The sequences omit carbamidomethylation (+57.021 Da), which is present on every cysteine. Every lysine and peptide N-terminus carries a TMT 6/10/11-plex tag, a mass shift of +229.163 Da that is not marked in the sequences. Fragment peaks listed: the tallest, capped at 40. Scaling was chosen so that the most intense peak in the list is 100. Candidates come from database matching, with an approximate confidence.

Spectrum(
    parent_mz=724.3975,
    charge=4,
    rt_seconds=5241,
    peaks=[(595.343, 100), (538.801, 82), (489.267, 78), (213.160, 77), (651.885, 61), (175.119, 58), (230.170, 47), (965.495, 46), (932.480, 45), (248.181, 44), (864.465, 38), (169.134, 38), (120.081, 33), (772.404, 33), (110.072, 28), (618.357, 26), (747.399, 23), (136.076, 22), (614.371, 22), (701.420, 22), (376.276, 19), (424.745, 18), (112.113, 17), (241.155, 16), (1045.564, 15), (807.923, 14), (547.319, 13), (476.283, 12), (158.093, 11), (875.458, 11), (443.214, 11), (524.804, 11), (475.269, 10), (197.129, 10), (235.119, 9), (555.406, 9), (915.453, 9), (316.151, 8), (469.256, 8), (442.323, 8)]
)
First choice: EAIAPHEVLLVVDSM(ox)IGQEAASLTR
Match probability: 0.99
Modified residues: oxidation on M15; Molecular formula: C123[13C]4H213N32[15N]O41S; Calculated mass: 2893.5422 Da; Precursor error: +6.5 ppm; Share of listed intensity explained: 66%; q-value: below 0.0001; Protein: Signal recognition particle protein (ffh, Q55311); Stretches of unproven order: E1-A4, P5-H6, V12-M15, S22-T24
Assignments: [(595.343, "b9++"), (538.801, "b8++"), (489.267, "b7++"), (213.160, "internal VL"), (651.885, "b10++"), (175.119, "y1"), (230.170, "whole tag"), (932.480, "y9"), (110.072, "H immonium"), (618.357, "y6"), (747.399, "y7"), (614.371, "b4"), (701.420, "b11++"), (424.745, "b6++"), (1045.564, "y10"), (547.319, "y5"), (476.283, "y4"), (158.093, "y1-NH3"), (875.458, "y8"), (235.119, "internal PH"), (915.453, "y9-NH3")]

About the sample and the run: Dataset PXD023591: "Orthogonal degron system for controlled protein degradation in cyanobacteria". The sample under study is from Synechococcus elongatus PCC 7942 = FACHB-805. Sample details: strain: PCC 7942; method: TMT labelling, nanoLC-MS/MS Q Exactive HF-X, HCD DDA; mixed conditions: uninduced, 2 h induced, 4 h induced degron system (3 replicates each). Proteins were digested with trypsin.